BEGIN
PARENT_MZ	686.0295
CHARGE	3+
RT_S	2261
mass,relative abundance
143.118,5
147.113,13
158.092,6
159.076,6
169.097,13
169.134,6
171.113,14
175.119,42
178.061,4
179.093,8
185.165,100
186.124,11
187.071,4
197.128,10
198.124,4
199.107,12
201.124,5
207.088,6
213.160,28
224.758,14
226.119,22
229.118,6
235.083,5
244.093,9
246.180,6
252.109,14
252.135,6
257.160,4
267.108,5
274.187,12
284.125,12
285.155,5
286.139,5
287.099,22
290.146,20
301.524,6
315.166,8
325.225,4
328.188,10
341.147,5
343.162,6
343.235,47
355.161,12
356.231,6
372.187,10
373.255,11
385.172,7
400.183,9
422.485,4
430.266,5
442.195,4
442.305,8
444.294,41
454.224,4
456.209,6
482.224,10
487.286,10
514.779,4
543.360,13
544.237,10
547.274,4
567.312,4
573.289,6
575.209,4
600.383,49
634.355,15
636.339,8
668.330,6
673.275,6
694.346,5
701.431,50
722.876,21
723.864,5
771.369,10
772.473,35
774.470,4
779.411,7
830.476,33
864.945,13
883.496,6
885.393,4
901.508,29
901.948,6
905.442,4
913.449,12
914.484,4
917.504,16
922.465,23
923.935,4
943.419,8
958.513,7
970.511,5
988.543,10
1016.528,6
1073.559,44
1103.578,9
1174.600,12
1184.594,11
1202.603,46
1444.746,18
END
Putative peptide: VLDGNLGK[+57.0215]EGDEATGVAVVR
Confidence: medium
Fragment ions: internal LG-CO at 143.118, y(1)-NH3 at 158.092, internal TG at 159.076, internal LG at 171.113, y(1) at 175.119, a(2) at 185.165, internal EG at 187.071, internal LD-CO at 201.124, b(2) at 213.160, internal LD at 229.118, y(2)-NH3 at 257.160, y(2) at 274.187, internal GNL at 285.155, internal LDG at 286.139, internal DGN at 287.099, internal K[+57.0215]E at 315.166, b(3) at 328.188, y(3)-NH3 at 356.231, internal GK[+57.0215]E at 372.187, y(3) at 373.255, internal LDGN at 400.183, y(4) at 444.294, b(5)-NH3 at 482.224, y(5) at 543.360, y(6) at 600.383, y(7) at 701.431, y(14)^2 at 722.876, y(8) at 772.473, y(15)^2 at 779.411, y(17)^2 at 864.945, y(9)-H2O at 883.496, y(9) at 901.508, y(18)-H2O^2 at 913.449, y(18)^2 at 922.465, y(10) at 1016.528, y(11) at 1073.559, y(12)-H2O at 1184.594, y(12) at 1202.603, y(14) at 1444.746

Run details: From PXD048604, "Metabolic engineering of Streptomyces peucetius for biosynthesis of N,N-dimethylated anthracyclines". Organism of origin: Streptomyces peucetius subsp. caesius. The proteins underwent trypsin digestion. These are HCD spectra acquired on Q Exactive HF.